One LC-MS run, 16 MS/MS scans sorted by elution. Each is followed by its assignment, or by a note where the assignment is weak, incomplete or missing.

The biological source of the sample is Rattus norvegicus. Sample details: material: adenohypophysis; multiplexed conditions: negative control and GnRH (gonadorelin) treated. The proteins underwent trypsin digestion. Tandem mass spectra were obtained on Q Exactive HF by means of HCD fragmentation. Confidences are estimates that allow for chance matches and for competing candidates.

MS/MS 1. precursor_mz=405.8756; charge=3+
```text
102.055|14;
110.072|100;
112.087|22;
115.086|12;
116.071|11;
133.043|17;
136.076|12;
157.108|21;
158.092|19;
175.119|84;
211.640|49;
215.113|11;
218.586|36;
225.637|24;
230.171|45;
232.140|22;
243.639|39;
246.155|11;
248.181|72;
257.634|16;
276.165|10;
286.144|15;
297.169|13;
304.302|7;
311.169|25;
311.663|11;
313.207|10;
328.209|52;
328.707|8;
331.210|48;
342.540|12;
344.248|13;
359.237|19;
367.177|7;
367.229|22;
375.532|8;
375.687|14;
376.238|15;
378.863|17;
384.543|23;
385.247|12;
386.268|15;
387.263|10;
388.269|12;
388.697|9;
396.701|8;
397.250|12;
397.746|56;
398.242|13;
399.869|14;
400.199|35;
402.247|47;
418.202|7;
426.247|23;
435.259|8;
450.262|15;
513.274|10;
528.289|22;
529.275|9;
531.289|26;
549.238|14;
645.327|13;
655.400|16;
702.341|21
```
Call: [+229.1629]-M[+15.9949]HGNEAVGR, probability 0.98
PTMs: a TMT 6/10/11-plex tag on the N-terminus and oxidation on M1 | Monoisotopic mass: 1214.6029 Da
Peak labels:
mz,ion
102.055,immonium E
110.072,immonium H
112.087,immonium R-NH3
157.108,y1-H2O
158.092,y1-NH3
175.119,y1
215.113,y2-NH3
230.171,whole tag
232.140,y2
257.634,b2(2+)
286.144,b3(2+)
331.210,y3
384.543,precursor-CH4SO(3+)
399.869,precursor-H2O(3+)
400.199,precursor-NH3(3+)
402.247,y4
513.274,y5-H2O
531.289,y5
645.327,y6
702.341,y7

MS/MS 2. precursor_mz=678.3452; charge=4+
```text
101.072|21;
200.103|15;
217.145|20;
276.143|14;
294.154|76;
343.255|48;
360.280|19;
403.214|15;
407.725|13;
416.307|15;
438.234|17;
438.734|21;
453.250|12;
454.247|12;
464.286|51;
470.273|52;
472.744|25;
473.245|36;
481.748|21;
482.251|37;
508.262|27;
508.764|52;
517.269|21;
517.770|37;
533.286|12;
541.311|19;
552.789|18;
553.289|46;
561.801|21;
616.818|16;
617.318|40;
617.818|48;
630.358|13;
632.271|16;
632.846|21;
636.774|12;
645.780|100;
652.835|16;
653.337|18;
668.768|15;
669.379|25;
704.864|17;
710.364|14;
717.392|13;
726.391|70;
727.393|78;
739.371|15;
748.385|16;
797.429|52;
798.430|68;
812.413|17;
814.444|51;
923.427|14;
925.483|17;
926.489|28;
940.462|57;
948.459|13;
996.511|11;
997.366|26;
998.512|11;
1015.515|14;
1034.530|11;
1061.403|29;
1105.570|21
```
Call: [+229.1629]-REHANIDAQSGSQASNPSATVSPR picked at isotope +1, probability 0.90
PTMs: a TMT 6/10/11-plex tag on the N-terminus | Monoisotopic mass: 2708.3429 Da
Peak labels:
mz,ion
101.072,immonium Q
407.725,y8(2+)
508.262,y10(2+)
508.764,y10(2+) iso1
533.286,b7(2+)
541.311,y5-H2O
630.358,y6
704.864,b11(2+)
717.392,y7
739.371,b12-H2O(2+)
748.385,b12(2+)
797.429,y8-NH3
798.430,y8-NH3 iso1
812.413,b13(2+)
814.444,y8
948.459,b16(2+)
1015.515,y10

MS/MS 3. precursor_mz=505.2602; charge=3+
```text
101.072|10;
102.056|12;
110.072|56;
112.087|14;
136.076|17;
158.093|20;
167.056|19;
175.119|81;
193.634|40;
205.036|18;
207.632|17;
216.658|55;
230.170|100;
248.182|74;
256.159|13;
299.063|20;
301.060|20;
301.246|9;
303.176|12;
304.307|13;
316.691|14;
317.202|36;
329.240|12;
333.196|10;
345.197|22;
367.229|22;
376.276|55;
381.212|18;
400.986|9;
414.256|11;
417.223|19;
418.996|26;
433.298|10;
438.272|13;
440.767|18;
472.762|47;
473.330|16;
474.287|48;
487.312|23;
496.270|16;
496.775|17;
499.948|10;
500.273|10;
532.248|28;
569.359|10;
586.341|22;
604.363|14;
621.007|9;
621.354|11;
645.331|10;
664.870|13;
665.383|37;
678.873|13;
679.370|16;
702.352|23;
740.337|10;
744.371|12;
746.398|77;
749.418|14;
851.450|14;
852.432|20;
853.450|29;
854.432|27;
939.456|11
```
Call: [+229.1629]-SPPPGM[+15.9949]GLN[+0.9840]QNR, probability 0.80 or [+229.1629]-SPPPGM[+15.9949]GLNQN[+0.9840]R, probability 0.15
Positional isomers that this scan does not fully resolve.
Peak labels for the leading candidate:
mz,ion
101.072,immonium Q
112.087,immonium R-NH3
158.093,y1-NH3
175.119,y1
230.170,whole tag
317.202,b1
414.256,b2
417.223,y3
532.248,y4
645.331,y5
665.383,b5
702.352,y6

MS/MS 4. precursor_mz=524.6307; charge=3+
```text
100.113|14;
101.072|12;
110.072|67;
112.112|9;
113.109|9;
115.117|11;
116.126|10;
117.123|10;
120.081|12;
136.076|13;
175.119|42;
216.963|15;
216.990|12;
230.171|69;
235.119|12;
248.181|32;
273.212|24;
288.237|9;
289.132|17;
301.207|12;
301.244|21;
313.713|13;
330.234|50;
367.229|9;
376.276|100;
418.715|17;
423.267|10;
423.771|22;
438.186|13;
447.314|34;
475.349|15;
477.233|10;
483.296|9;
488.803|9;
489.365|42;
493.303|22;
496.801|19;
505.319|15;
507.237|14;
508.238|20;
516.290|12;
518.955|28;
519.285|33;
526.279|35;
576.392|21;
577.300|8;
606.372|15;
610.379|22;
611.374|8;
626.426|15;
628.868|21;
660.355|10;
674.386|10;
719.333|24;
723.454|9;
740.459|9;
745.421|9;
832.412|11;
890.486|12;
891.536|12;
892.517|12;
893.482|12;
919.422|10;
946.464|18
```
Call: [+229.1629]-SC[+57.0215]QNLNHLK[+229.1629], probability 0.99
PTMs: a TMT 6/10/11-plex tag on the N-terminus, carbamidomethylation on C2 and a TMT 6/10/11-plex tag on K9 | Monoisotopic mass: 1570.8655 Da
Peak labels:
mz,ion
101.072,immonium Q
110.072,immonium H
230.171,whole tag
313.713,y3(2+)
376.276,y1
477.233,b2
489.365,y2
518.955,precursor-NH3(3+)
519.285,precursor-NH3(3+) iso1
577.300,a3
626.426,y3
719.333,b4
740.459,y4
832.412,b5
946.464,b6

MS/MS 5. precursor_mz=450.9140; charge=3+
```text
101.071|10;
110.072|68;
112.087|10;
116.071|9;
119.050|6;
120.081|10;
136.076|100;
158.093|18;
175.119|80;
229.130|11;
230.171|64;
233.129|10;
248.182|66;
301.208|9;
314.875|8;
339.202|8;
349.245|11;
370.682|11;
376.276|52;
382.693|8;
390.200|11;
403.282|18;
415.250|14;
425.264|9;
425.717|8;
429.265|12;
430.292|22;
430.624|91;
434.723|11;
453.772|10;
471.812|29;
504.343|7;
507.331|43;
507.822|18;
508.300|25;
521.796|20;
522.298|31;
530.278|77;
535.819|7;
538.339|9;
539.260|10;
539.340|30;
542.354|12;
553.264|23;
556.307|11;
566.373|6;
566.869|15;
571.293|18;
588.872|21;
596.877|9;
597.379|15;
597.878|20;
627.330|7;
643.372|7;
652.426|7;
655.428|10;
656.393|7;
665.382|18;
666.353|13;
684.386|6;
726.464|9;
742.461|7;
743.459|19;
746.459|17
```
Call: [+229.1629]-C[+57.0215]YILSTAHR picked at isotope +1, probability 0.95
PTMs: a TMT 6/10/11-plex tag on the N-terminus and carbamidomethylation on C1 | Monoisotopic mass: 1348.7124 Da
Peak labels:
mz,ion
110.072,immonium H
112.087,immonium R-NH3
136.076,immonium Y
158.093,y1-NH3
175.119,y1
230.171,whole tag
390.200,b1
553.264,b2
571.293,y5
666.353,b3
684.386,y6

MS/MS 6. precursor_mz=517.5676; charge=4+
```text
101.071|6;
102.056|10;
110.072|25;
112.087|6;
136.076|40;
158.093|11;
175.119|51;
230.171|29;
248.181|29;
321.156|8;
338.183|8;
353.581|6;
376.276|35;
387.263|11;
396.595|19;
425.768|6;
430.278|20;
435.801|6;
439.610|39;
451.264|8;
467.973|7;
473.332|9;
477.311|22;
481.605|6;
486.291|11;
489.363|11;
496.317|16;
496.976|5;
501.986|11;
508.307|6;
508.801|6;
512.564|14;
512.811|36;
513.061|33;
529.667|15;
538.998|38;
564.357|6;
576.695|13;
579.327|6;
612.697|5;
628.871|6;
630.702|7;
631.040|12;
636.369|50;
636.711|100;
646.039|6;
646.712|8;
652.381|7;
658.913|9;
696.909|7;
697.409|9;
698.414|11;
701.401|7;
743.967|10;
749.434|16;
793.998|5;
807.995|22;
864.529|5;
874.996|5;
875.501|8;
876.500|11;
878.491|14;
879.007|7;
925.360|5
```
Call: [+229.1629]-K[+229.1629]K[+229.1629]NEELGQLYR picked at isotope +2, probability 0.99
PTMs: a TMT 6/10/11-plex tag on the N-terminus, a TMT 6/10/11-plex tag on K1 and a TMT 6/10/11-plex tag on K2 | Monoisotopic mass: 2064.2300 Da
Peak labels:
mz,ion
101.071,immonium Q
102.056,immonium E
112.087,immonium R-NH3
136.076,immonium Y
158.093,y1-NH3
175.119,y1
230.171,whole tag
321.156,y2-NH3
338.183,y2
353.581,b3(3+)
396.595,b4(3+)
439.610,b5(3+)
451.264,y3
477.311,b6(3+)
496.317,b7(3+)
512.564,precursor-H2O(4+)
512.811,precursor-NH3(4+)
513.061,precursor-NH3(4+) iso1
538.998,b8(3+)
576.695,b9(3+)
579.327,y4
631.040,b10(3+)
658.913,b5(2+)
743.967,b7(2+)
749.434,y6
807.995,b8(2+)
864.529,b9(2+)

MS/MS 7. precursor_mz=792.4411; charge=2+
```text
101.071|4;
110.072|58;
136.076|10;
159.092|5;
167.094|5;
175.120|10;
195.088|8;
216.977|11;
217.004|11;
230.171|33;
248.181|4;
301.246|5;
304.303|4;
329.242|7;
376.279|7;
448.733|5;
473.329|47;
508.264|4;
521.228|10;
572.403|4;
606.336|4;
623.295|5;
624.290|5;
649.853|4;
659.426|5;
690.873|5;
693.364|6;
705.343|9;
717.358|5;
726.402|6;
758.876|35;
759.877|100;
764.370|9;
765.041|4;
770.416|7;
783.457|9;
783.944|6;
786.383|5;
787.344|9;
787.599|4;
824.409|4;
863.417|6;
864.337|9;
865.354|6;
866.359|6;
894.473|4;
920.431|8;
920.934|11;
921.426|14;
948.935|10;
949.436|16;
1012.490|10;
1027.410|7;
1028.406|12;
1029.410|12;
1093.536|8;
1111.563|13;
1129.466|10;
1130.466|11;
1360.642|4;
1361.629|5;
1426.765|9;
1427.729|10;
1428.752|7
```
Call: [+229.1629]-SSTTSMTSVPK[+229.1629], probability 0.99
PTMs: a TMT 6/10/11-plex tag on the N-terminus and a TMT 6/10/11-plex tag on K11 | Monoisotopic mass: 1582.8642 Da
Peak labels:
mz,ion
230.171,whole tag
376.279,y1
473.329,y2
572.403,y3
606.336,b4
659.426,y4
693.364,b5
783.944,precursor-NH3(2+)
824.409,b6
1012.490,b8
1093.536,b9-H2O
1111.563,b9

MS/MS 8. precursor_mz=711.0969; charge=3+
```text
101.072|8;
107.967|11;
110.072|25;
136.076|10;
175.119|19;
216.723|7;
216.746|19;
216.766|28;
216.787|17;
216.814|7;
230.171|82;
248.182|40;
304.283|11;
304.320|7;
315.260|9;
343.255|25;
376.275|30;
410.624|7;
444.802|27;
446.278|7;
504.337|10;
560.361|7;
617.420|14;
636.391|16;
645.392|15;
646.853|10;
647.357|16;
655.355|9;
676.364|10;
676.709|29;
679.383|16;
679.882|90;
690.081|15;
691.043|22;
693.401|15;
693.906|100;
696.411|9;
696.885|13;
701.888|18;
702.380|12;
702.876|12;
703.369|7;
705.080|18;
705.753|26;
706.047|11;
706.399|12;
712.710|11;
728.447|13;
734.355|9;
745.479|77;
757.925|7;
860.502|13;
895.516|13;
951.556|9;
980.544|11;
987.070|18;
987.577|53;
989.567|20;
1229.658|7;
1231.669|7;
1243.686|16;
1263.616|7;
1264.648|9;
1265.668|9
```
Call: [+229.1629]-ITSK[+229.1629]PQGTN[+0.9840]QIQK[+229.1629], probability 0.99
PTMs: a TMT 6/10/11-plex tag on the N-terminus, a TMT 6/10/11-plex tag on K4, deamidation on N9 and a TMT 6/10/11-plex tag on K13 | Monoisotopic mass: 2130.2617 Da
Peak labels:
mz,ion
101.072,immonium Q
230.171,whole tag
315.260,a1
343.255,b1
376.275,y1
444.802,b4(2+)
504.337,y2
617.420,y3
636.391,b8(2+)
693.906,b9(2+)
728.447,y4-NH3
745.479,y4
757.925,b10(2+)
860.502,y5
1243.686,y9

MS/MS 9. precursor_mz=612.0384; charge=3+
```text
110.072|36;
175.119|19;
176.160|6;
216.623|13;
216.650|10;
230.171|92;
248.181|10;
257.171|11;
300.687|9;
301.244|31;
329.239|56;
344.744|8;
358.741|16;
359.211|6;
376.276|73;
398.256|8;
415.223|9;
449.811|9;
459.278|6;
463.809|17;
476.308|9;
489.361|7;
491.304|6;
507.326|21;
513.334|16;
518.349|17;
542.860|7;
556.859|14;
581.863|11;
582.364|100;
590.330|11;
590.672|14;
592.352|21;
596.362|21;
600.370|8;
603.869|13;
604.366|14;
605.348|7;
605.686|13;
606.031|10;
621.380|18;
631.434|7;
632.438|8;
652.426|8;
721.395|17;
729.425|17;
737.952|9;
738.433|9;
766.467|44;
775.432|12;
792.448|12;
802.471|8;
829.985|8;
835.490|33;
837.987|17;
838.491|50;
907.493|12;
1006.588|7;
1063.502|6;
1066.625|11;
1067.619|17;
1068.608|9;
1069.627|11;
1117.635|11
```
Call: [+229.1629]-EK[+229.1629]PLSVETDK[+229.1629] picked at isotope +1, probability 0.99
PTMs: a TMT 6/10/11-plex tag on the N-terminus, a TMT 6/10/11-plex tag on K2 and a TMT 6/10/11-plex tag on K10 | Monoisotopic mass: 1832.0864 Da
Peak labels:
mz,ion
230.171,whole tag
358.741,b2(2+)
359.211,b1
376.276,y1
398.256,b3-H2O(2+)
463.809,b4(2+)
491.304,y2
507.326,b5(2+)
556.859,b6(2+)
592.352,y3
606.031,precursor-NH3(3+)
621.380,b7(2+)
721.395,y4
729.425,b9(2+)
737.952,y9(2+)
907.493,y6
1117.635,y8

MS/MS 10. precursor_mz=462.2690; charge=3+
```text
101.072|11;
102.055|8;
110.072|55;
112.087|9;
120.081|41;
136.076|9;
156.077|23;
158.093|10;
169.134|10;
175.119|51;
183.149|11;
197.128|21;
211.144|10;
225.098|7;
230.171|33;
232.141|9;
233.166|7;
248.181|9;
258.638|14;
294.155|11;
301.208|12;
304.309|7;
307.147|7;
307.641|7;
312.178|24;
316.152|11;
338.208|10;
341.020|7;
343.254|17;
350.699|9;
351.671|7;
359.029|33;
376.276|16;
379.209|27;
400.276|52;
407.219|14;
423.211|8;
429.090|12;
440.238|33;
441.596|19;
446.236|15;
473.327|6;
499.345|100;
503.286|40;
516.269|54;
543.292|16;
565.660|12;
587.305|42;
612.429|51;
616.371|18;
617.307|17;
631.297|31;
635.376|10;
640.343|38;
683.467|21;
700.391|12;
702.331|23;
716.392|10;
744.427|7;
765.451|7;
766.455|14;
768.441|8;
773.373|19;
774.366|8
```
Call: [+229.1629]-AVVLAAN[+0.9840]HFGR, probability 0.99
PTMs: a TMT 6/10/11-plex tag on the N-terminus and deamidation on N7 | Monoisotopic mass: 1383.7826 Da
Peak labels:
mz,ion
110.072,immonium H
112.087,immonium R-NH3
120.081,immonium F
158.093,y1-NH3
175.119,y1
230.171,whole tag
232.141,y2
258.638,y4(2+)
301.208,b1
307.641,y5-NH3(2+)
316.152,y5(2+)
351.671,y6(2+)
379.209,y3
400.276,b2
499.345,b3
516.269,y4
612.429,b4
631.297,y5
683.467,b5
702.331,y6
773.373,y7

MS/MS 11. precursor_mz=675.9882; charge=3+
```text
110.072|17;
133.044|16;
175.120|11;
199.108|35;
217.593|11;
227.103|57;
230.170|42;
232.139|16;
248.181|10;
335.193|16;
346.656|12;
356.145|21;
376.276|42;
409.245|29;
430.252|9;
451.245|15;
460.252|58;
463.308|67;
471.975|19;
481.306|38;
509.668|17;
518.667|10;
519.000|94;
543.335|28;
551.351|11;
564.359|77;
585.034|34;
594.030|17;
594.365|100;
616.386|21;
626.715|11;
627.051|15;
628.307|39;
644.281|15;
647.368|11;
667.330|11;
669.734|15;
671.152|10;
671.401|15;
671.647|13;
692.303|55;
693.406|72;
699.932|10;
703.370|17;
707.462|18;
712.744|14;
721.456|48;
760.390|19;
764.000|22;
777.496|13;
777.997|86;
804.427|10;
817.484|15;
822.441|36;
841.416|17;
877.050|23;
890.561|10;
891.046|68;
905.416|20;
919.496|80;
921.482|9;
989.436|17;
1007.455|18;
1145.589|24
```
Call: [+229.1629]-EALC[+57.0215]GC[+57.0215]SINVPTM[+15.9949]DGR picked at isotope +1, probability 0.80 or [+229.1629]-EALC[+57.0215]GC[+57.0215]SINVP[+15.9949]TMDGR picked at isotope +1, probability 0.10
Positional isomers that this scan does not fully resolve.
Peak labels for the leading candidate:
mz,ion
133.044,immonium C(cam)
175.120,y1
230.170,whole tag
232.139,y2
346.656,y6(2+)
430.252,b2
543.335,b3
628.307,y6-CH4SO
692.303,y6
703.370,b4
760.390,b5
841.416,y8-CH4SO
905.416,y8
989.436,b7-H2O
1007.455,b7

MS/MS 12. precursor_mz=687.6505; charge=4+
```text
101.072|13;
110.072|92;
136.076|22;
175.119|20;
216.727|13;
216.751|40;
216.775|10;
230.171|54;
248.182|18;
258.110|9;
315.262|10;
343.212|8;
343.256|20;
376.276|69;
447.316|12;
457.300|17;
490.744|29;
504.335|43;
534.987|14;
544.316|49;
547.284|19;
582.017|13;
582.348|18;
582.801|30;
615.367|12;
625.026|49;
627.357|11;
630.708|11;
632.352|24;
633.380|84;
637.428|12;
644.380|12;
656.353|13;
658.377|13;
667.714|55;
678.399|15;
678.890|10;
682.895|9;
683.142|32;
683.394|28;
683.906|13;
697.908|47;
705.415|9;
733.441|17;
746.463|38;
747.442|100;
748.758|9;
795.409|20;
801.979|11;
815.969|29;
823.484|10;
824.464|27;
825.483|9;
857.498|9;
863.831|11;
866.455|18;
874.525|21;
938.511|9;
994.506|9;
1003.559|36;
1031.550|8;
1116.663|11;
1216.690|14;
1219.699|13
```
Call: [+229.1629]-INPPK[+229.1629]EEQVHIEQIEQK[+229.1629] picked at isotope +1, probability 0.99
PTMs: a TMT 6/10/11-plex tag on the N-terminus, a TMT 6/10/11-plex tag on K5 and a TMT 6/10/11-plex tag on K17 | Monoisotopic mass: 2745.5634 Da
Peak labels:
mz,ion
101.072,immonium Q
110.072,immonium H
230.171,whole tag
258.110,int EQ
315.262,a1
343.256,b1
376.276,y1
457.300,b2
504.335,y2
544.316,b10(3+)
582.017,b11(3+)
582.348,b11(3+) iso1
615.367,y3-H2O
625.026,b12(3+)
627.357,y8(2+)
633.380,y3
667.714,b13(3+)
682.895,precursor-H2O(4+)
683.142,precursor-NH3(4+)
683.394,precursor-NH3(4+) iso1
697.908,b8(2+)
705.415,b14(3+)
746.463,y4
747.442,b9(2+)
815.969,b10(2+)
857.498,y5-NH3
874.525,y5
938.511,int PPK[+229.1629]EEQ
1003.559,y6
1116.663,y7

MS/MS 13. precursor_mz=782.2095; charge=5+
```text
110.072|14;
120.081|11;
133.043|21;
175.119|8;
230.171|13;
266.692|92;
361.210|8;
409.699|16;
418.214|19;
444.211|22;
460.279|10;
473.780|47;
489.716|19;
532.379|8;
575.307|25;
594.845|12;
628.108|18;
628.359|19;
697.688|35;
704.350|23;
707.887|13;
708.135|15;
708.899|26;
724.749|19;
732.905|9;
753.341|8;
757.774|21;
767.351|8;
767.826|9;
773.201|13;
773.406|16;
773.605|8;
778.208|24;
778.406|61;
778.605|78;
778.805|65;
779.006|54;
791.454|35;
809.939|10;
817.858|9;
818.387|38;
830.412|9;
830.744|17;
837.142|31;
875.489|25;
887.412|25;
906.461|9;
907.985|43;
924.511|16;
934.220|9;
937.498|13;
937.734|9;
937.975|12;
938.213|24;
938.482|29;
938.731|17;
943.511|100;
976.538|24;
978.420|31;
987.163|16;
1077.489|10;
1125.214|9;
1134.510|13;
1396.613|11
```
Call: [+229.1629]-MVDENC[+57.0215]VGFDHTVK[+229.1629]PVSDVELETPTDK[+229.1629]R picked at isotope +2, probability 0.99
PTMs: a TMT 6/10/11-plex tag on the N-terminus, carbamidomethylation on C6, a TMT 6/10/11-plex tag on K14 and a TMT 6/10/11-plex tag on K27 | Monoisotopic mass: 3903.9955 Da
Peak labels:
mz,ion
110.072,immonium H
120.081,immonium F
133.043,immonium C(cam)
175.119,y1
230.171,whole tag
266.692,y2(2+)
361.210,b1
460.279,b2
473.780,y6(2+)
532.379,y2
575.307,b3
594.845,y8(2+)
697.688,b14(3+)
704.350,b4
708.899,y10(2+)
724.749,y15(3+)
757.774,y16(3+)
767.351,b11(2+)
778.208,precursor-H2O(5+)
778.406,precursor-NH3(5+)
778.605,precursor-NH3(5+) iso1
778.805,precursor-NH3(5+) iso2
779.006,precursor-NH3(5+) iso3
791.454,y17(3+)
809.939,y12(2+)
817.858,b12(2+)
818.387,b5
830.412,b18(3+)
830.744,b18(3+) iso1
837.142,y18(3+)
875.489,y19(3+)
906.461,b20(3+)
907.985,y14(2+)
924.511,y20(3+)
943.511,y21(3+)
976.538,y22(3+)
978.420,b6
987.163,b22(3+)
1077.489,b7
1125.214,b26(3+)
1134.510,b8
1396.613,b10

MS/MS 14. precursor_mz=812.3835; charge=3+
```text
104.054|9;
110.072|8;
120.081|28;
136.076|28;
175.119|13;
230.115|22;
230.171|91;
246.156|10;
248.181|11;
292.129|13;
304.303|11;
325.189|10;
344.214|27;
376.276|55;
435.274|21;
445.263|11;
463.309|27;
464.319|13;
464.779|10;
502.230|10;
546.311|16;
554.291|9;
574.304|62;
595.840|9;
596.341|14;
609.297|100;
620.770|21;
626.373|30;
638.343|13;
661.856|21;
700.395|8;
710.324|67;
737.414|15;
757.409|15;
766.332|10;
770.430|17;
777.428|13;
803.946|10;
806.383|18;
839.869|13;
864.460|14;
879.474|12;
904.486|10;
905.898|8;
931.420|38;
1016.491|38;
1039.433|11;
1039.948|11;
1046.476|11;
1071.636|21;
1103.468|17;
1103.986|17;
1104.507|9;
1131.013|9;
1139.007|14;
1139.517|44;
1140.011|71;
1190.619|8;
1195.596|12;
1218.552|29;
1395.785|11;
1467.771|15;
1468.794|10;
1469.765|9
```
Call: [+229.1629]-NTEPVMDSDGSFFMYSK[+229.1629] + a sodium ion in place of a proton (+21.982 Da) (site open), probability 0.90
Peak labels:
mz,ion
104.054,immonium M
120.081,immonium F
136.076,immonium Y
230.171,whole tag
292.129,int GSF
344.214,b1
376.276,y1
445.263,b2
463.309,y2
546.311,a3
574.304,b3
626.373,y3
710.324,y10(2+)
757.409,y4
770.430,b5
806.383,precursor-H2O(3+)
904.486,y5
931.420,y14(2+)
1016.491,b7
1046.476,y16(2+)
1195.596,y8

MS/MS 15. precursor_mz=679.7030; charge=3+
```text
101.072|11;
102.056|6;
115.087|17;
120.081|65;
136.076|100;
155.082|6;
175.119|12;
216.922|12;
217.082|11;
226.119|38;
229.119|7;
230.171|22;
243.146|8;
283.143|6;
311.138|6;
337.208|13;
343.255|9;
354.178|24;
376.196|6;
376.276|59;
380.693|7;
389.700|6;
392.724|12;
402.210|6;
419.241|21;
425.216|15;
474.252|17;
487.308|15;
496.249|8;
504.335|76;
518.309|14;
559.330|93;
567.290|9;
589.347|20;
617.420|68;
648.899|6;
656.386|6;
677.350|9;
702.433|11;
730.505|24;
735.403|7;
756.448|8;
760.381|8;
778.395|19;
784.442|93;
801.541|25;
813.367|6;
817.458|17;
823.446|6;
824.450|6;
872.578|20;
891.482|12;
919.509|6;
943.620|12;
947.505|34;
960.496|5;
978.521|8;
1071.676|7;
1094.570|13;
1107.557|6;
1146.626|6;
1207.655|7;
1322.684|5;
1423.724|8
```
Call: [+229.1629]-W[+31.9898]TQTLSELDLAVPFR, probability 0.85
PTMs: a TMT 6/10/11-plex tag on the N-terminus and dioxidation on W1 | Monoisotopic mass: 2036.0781 Da
Peak labels:
mz,ion
101.072,immonium Q
102.056,immonium E
120.081,immonium F
175.119,y1
230.171,whole tag
402.210,y3-NH3
419.241,y3
518.309,y4
589.347,y5
677.350,b3
702.433,y6
760.381,b4-H2O
778.395,b4
817.458,y7
891.482,b5
960.496,b6-H2O
978.521,b6
1107.557,b7
1146.626,y10

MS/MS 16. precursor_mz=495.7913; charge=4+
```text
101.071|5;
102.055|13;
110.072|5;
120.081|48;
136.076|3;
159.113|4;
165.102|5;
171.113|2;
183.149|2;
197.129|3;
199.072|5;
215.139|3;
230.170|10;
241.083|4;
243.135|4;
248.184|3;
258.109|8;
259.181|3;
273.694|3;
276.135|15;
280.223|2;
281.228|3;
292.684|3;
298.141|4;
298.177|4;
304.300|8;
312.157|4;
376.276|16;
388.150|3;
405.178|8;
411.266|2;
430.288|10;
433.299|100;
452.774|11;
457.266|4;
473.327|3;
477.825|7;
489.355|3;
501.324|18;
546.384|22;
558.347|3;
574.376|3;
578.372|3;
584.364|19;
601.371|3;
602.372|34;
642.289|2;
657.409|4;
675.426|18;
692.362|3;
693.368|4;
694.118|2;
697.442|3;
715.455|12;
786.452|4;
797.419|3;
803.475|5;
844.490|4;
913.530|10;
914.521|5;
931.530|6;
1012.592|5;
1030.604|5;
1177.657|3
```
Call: [+229.1629]-SLATLESVFQELGK[+229.1629], probability 0.99
PTMs: a TMT 6/10/11-plex tag on the N-terminus and a TMT 6/10/11-plex tag on K14 | Monoisotopic mass: 1979.1345 Da
Peak labels:
mz,ion
101.071,immonium Q
102.055,immonium E
120.081,immonium F
171.113,int LG
197.129,int TL-H2O
215.139,int TL
230.170,whole tag
243.135,int LE
258.109,int QE
273.694,y3(2+)
276.135,int FQ
376.276,y1
405.178,int FQE
430.288,b2
433.299,y2
473.327,a3
501.324,b3
546.384,y3
574.376,a4
584.364,b4-H2O
602.372,b4
657.409,y4-H2O
675.426,y4
697.442,b5-H2O
715.455,b5
786.452,y5-NH3
803.475,y5
844.490,b6
913.530,b7-H2O
931.530,b7
1012.592,b8-H2O
1030.604,b8
1177.657,b9